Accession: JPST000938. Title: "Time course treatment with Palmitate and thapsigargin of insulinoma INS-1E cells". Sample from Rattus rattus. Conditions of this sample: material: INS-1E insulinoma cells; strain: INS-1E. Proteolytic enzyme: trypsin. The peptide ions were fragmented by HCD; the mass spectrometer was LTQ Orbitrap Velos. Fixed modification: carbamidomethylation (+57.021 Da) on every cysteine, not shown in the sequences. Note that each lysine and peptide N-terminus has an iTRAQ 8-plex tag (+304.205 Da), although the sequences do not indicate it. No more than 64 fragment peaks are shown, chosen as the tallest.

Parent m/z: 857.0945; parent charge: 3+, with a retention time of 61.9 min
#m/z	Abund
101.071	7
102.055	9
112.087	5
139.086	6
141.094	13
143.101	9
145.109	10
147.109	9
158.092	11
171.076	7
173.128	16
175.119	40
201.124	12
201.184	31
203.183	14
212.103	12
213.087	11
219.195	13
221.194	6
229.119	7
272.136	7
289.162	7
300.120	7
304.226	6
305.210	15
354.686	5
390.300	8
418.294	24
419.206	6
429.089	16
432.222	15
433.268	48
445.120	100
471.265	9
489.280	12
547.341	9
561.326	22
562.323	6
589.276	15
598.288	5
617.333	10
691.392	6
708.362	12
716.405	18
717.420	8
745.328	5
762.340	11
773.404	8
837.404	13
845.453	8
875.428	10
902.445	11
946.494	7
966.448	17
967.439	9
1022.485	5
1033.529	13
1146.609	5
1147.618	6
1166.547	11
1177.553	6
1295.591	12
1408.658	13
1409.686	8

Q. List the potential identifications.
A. QQM[Oxidation]EEQTVELSTEVQSLNR, probability 0.99

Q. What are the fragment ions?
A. y1 +R 175.119; y2 +N 289.162; y4 +SL 489.280; y5 +Q 617.333; y6 +V 716.405; y7 +E 845.453; y8 +T 946.494; y9 +S 1033.529; y10 +L 1146.609; b1 +Q 433.268; b2 +Q 561.326; b3 +M[Oxidation] 708.362; b4 +E 837.404; b5 +E 966.448; y1-NH3 158.092; y2-NH3 272.136; y4-H2O 471.265; b4-CH4SO 773.404; b5-CH4SO 902.445; b7-H2O 1177.553; Imm-Q 101.071; Imm-E 102.055; Imm-R-NH3 112.087; cleaved tag 305.210; b2 iso1 562.323; y6 iso1 717.420; b5 iso1 967.439; y10 iso1 1147.618

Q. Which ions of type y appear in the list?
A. y1, y2, y4, y5, y6, y7, y8, y9 and y10.

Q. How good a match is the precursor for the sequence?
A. From the calculated m/z, 857.0954, an error of -1.1 ppm follows.

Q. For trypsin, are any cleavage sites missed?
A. No.

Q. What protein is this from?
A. DNA repair protein RAD50 (Rad50, Q9JIL8, Rattus norvegicus), residues 885 to 903.